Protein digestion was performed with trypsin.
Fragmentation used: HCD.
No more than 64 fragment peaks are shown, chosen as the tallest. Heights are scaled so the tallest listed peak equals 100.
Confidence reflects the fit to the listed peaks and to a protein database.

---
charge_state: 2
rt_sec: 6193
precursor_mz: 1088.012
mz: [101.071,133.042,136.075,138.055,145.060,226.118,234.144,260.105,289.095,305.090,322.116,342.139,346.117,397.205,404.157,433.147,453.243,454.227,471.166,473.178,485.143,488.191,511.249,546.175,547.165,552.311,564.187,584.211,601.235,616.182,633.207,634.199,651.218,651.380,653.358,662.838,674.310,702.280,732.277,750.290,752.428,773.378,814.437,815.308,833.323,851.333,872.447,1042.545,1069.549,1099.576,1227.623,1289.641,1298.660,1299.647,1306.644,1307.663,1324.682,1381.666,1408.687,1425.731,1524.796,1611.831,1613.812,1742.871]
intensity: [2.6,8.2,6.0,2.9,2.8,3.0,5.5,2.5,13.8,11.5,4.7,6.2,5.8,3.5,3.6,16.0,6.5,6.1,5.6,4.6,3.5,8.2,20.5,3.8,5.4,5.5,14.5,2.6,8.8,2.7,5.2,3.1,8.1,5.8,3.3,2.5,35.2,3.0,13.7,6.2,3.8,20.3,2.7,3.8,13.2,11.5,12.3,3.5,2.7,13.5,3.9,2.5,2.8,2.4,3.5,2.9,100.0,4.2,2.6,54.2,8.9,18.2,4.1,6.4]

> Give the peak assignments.
y2 (234.14) | y3 (397.21) | y4 (454.23) | y5 (511.25) | y6 (674.31) | y7 (773.38) | y8 (872.45) | y10 (1042.55) | y11 (1099.58) | y12 (1227.62) | y13 (1324.68) | y14 (1425.73) | y15 (1524.80) | y16 (1611.83) | y17 (1742.87) | b2 (145.06) | b3 (305.09) | b4 (433.15) | b5 (564.19) | b6 (651.22) | b7 (750.29) | b8 (851.33) | y13-NH3 (1307.66) | b5-H2O (546.18) | b5-NH3 (547.17) | b6-H2O (633.21) | b6-NH3 (634.20) | b7-H2O (732.28) | b8-H2O (833.32) | internal PQ (226.12) | internal QM (260.11) | internal C[Carbamidomethyl]Q (289.10) | internal GC[Carbamidomethyl]Q (346.12) | internal PQGGI (453.24) | internal PQGGIV (552.31) | Q immonium (101.07) | C(cam) immonium (133.04) | Y immonium (136.08)

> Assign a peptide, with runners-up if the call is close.
- SGC[Carbamidomethyl]QMSVTPQGGIVVYGGYSK - 0.99

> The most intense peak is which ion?
It is y13 at m/z 1324.682: the last 13 residues (PQGGIVVYGGYSK), charge 1+.

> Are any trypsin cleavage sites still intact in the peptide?
Missed sites: 0.